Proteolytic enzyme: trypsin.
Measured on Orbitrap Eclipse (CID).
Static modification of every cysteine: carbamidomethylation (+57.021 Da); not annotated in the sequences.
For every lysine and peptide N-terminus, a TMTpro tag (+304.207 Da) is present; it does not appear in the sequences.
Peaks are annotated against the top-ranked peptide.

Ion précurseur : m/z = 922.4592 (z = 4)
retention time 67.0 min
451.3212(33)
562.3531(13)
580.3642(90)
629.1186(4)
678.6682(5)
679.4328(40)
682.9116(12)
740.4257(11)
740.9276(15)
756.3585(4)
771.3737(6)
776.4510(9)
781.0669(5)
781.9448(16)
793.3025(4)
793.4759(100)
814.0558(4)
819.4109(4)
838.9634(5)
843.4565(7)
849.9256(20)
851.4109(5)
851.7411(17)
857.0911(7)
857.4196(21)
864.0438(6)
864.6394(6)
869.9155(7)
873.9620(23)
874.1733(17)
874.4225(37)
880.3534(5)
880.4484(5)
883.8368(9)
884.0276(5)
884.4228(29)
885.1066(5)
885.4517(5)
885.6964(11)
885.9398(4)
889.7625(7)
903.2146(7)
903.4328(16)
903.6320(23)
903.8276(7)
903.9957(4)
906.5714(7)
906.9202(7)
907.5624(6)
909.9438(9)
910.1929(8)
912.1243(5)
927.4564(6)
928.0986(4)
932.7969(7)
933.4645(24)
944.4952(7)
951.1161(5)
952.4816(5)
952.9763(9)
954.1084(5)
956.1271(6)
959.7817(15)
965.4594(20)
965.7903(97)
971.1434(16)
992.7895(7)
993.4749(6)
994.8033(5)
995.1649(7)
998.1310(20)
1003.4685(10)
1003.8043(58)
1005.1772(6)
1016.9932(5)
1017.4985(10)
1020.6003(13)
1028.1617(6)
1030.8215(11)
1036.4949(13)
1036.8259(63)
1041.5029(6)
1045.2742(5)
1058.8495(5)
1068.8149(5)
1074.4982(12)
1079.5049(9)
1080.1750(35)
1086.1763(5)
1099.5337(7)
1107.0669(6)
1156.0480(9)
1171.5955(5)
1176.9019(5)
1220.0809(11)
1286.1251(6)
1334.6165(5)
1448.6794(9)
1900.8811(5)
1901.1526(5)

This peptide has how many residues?
Number of residues: 22.

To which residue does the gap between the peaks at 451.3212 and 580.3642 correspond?
The spacing of 129.0430 matches glutamate (E), whose residue mass is 129.0426.

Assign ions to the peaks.
451.32 (y_1+ +K); 580.36 (y_2+ +E); 679.43 (y_3+ +V); 793.48 (y_4+ +N); 906.57 (y_5+ +I); 1020.60 (y_6+ +N); 682.91 (b_6++); 740.43 (b_7++ +D); 952.48 (b_10++ +T(+79.97)NE); 1016.99 (b_11++ +E); 851.41 (b_15+++); 965.46 (b_18+++ +DNI); 1003.47 (b_19+++ +N); 1036.49 (b_20+++ +V); 1079.50 (b_21+++ +E); 562.35 (y_2-H2O+); 776.45 (y_4-NH3+); 819.41 (y_11-NH3++); 781.94 (b_8-H3PO4++); 838.96 (b_9-H3PO4++); 740.93 (b_7++ isotope); 952.98 (b_10++ isotope); 1017.50 (b_11++ isotope)

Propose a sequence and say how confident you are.
1. ENIKRDDT(+79.97)NEEYNQNDNINVEK [99%]

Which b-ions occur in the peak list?
b6, b7, b10, b11, b15, b18, b19, b20 and b21.

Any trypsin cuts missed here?
Cleavage did not occur after K4 and R5; the total is 2.

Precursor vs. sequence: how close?
The calculated m/z equals 922.4583; accordingly, the error equals +0.9 ppm.

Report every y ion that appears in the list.
y1, y2, y3, y4, y5 and y6.